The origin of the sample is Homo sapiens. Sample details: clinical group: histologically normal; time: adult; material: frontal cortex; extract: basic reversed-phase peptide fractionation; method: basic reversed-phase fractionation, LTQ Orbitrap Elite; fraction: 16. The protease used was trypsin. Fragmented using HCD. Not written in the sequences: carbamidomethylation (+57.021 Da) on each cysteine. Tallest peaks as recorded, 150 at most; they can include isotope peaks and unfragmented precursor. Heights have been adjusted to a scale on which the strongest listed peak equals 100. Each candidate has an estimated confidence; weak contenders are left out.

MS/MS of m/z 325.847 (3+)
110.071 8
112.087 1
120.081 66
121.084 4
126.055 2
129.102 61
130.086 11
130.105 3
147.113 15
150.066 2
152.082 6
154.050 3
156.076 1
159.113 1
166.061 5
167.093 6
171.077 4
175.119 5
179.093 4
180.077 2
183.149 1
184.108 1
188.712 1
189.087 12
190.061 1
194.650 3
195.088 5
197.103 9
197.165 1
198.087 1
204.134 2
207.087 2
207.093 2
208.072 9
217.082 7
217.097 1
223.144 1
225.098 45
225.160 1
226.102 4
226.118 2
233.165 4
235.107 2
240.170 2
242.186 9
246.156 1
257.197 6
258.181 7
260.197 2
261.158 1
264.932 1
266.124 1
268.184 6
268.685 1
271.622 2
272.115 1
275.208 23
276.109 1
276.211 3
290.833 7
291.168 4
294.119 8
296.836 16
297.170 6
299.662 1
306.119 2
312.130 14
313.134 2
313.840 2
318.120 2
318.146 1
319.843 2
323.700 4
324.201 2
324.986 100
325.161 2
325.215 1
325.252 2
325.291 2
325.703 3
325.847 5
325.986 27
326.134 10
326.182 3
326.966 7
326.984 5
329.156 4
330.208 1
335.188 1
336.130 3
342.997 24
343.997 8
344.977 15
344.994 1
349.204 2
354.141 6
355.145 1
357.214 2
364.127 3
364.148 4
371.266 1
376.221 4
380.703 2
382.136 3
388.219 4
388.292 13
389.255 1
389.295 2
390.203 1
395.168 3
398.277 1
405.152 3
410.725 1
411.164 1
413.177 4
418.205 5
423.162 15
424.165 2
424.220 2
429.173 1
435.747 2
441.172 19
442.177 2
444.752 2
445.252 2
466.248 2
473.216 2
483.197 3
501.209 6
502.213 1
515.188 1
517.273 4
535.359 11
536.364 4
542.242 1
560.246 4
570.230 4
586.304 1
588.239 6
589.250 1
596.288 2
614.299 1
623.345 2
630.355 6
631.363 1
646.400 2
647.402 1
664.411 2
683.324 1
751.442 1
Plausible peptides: {"SHSEFLKK": 0.99}
Modifications: none | Monoisotopic mass: 974.5185 Da | Backbone bonds with an ion: 7 of 7 | From protein: Voltage-dependent calcium channel gamma-3 subunit (CACNG3, O60359) | Position in protein: 211-218 | Taxon: Homo sapiens | Neutral mass: 974.519 Da | Order not shown by the fragments: none
Ion assignments: {"147.113": "y1", "275.208": "y2", "388.292": "y3", "194.650": "y3(2+)", "535.359": "y4", "268.184": "y4(2+)", "751.442": "y6", "376.221": "y6(2+)", "444.752": "y7(2+)", "296.836": "y7(3+)", "225.098": "b2", "312.130": "b3", "441.172": "b4", "588.239": "b5", "129.102": "y1-18", "130.086": "y1-17", "257.197": "y2-18", "258.181": "y2-17", "371.266": "y3-17", "323.700": "y5-18(2+)", "435.747": "y7-18(2+)", "207.087": "b2-18", "294.119": "b3-18", "423.162": "b4-18", "570.230": "b5-18", "197.103": "a2", "413.177": "a4", "560.246": "a5", "319.843": "p-18(3+)", "325.847": "p(3+)", "189.087": "internal SE-28", "217.082": "internal SE", "233.165": "internal FL-28", "242.186": "internal LK", "261.158": "internal FL", "336.130": "internal HSE-18", "354.141": "internal HSE", "364.148": "internal SEF", "389.255": "internal FLK", "390.203": "internal EFL", "501.209": "internal HSEF", "110.071": "imm. H", "120.081": "imm. F", "121.084": "imm. F 13C", "130.105": "y1-18 13C", "226.102": "b2 13C", "268.685": "y4(2+) 13C", "276.211": "y2 13C", "297.170": "y7(3+) 13C", "313.134": "b3 13C", "324.201": "y5-18(2+) 13C", "326.182": "p(3+) 13C", "355.145": "internal HSE 13C", "389.295": "y3 13C", "424.165": "b4-18 13C", "442.177": "b4 13C", "445.252": "y7(2+) 13C", "502.213": "internal HSEF 13C", "536.364": "y4 13C"}